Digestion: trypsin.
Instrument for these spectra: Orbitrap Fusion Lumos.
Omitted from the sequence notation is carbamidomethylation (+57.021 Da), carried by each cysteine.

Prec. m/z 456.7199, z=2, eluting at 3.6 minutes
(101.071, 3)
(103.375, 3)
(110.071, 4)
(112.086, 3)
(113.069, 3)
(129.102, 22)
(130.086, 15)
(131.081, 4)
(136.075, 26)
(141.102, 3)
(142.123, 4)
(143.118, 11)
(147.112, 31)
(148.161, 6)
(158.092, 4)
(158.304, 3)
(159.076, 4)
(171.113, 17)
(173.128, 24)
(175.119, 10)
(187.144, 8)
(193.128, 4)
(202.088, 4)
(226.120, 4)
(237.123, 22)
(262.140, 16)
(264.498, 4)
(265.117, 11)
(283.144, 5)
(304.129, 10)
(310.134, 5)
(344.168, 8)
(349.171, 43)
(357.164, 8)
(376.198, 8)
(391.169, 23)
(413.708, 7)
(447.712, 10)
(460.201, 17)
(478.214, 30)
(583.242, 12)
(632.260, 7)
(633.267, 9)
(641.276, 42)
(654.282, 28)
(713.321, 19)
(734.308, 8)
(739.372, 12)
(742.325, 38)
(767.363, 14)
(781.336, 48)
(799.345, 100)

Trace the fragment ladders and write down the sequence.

The precursor m/z of 456.7199 at charge 2+ translates to a neutral mass of 911.425 Da.

y series read C-terminus first; origin at water plus a proton (19.018):
y1 147.112: +128.094 = K
y2 262.140: +115.028 = D
y3 349.171: +87.031 = S
y4 478.214: +129.043 = E
y5 641.276: +163.062 = Y
y6 742.325: +101.049 = T
y7 799.345: +57.020 = G
Beyond the last y ion, up to the whole peptide (MH+): 113.09 = L/I

The spectrum matches LGTYESDK, whose calculated mass is 911.424 Da. Telling L from I takes more than these masses.

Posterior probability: 99%
Fragment annotation: y1-H2O 129.102 | y1-NH3 130.086 | int GT-CO 131.081 | Imm-Y 136.075 | a2 143.118 | y1 147.112 | int GT 159.076 | b2 171.113 | int TY-CO 237.123 | y2 262.140 | int TY 265.117 | y3 349.171 | y7-H2O++ 391.169 | precursor-H2O++ 447.712 | y4-H2O 460.201 | y4 478.214 | y5 641.276 | y6 742.325 | y7-H2O 781.336 | y7 799.345